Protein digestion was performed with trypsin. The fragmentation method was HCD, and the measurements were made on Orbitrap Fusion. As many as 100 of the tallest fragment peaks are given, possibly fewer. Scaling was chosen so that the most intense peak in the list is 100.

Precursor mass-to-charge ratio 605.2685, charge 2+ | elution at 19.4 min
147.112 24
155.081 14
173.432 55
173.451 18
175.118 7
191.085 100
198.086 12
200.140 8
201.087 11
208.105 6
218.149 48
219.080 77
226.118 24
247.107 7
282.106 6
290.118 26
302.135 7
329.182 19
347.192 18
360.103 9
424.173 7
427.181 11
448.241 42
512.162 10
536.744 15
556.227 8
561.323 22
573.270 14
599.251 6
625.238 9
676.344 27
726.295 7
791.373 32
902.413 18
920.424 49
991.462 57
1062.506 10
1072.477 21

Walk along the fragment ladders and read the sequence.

Precursor m/z 605.2685, charge 2+, neutral mass 1208.522 Da.

The y series is read from the C-terminus and starts from water plus a proton (19.018):
y1 147.112: +128.094 = K
y2 218.149: +71.037 = A
y3 347.192: +129.043 = E
y4 448.241: +101.049 = T
y5 561.323: +113.082 = L/I
y6 676.344: +115.021 = D
y7 791.373: +115.029 = D
y8 920.424: +129.051 = E
y9 991.462: +71.038 = A
y10 1062.506: +71.044 = A
From the last y ion up to MH+: 147.02 = M(+15.99)

Start at 1.007 (a proton) and follow the b series from the N-terminus:
b2 219.080: +218.073 = a mass that would fit A + M(+15.99), or M + S
b3 290.118: +71.038 = A

Spectrum assigned to M(+15.99)AAEDDITEAK (calc. 1208.523 Da). Telling L from I takes more than these masses.

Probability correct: 0.99
Peak labels:
ion	m/z
y1	147.112
b2-CH4SO	155.081
a2	191.085
y2-H2O	200.140
internal AE	201.087
y2	218.149
b2	219.080
b3-CH4SO	226.118
b3	290.118
internal TEA	302.135
y3-H2O	329.182
y3	347.192
internal EDD	360.103
y4	448.241
y5	561.323
parent-CH4SO²⁺	573.270
y6	676.344
y7	791.373
y8-H2O	902.413
y8	920.424
y9	991.462
y10	1062.506